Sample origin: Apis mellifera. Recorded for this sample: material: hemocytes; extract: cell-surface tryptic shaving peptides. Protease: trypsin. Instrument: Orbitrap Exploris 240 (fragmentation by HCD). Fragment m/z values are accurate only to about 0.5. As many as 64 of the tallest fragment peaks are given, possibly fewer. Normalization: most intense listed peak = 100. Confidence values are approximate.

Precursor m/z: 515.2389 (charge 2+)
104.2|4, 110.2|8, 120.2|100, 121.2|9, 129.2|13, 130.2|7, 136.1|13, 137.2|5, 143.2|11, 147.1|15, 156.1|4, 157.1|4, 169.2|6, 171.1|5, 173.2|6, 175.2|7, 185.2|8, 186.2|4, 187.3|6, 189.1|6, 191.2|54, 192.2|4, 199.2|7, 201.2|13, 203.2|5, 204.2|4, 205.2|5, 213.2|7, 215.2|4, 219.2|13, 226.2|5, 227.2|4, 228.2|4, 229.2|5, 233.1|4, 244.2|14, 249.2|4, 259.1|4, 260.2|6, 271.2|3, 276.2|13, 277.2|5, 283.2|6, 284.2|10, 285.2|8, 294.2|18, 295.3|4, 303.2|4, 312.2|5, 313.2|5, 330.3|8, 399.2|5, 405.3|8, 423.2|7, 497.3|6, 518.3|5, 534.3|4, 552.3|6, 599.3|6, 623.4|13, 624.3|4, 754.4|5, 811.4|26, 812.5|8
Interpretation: AFGMAEEFK
Estimated confidence: secure
Other possibilities: n/a
Modifications: none
Formula: C47H68N10O14S
Calculated monoisotopic mass: 1028.4637 Da
Error: -0.5 ppm
Cleavages seen: 7 of 8
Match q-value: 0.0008
Residues whose order the peaks leave open: A1-F2
Fragment ions: [(104.2, "M immonium"), (120.2, "F immonium"), (129.2, "y1-H2O"), (147.1, "y1"), (191.2, "a2"), (201.2, "b2-H2O"), (219.2, "b2"), (276.2, "b3 or y2-H2O"), (294.2, "y2"), (312.2, "y5(2+)"), (405.3, "y3-H2O"), (423.2, "y3"), (534.3, "y4-H2O"), (552.3, "y4"), (623.4, "y5"), (624.3, "y5 13C"), (754.4, "y6"), (811.4, "y7"), (812.5, "y7 13C")]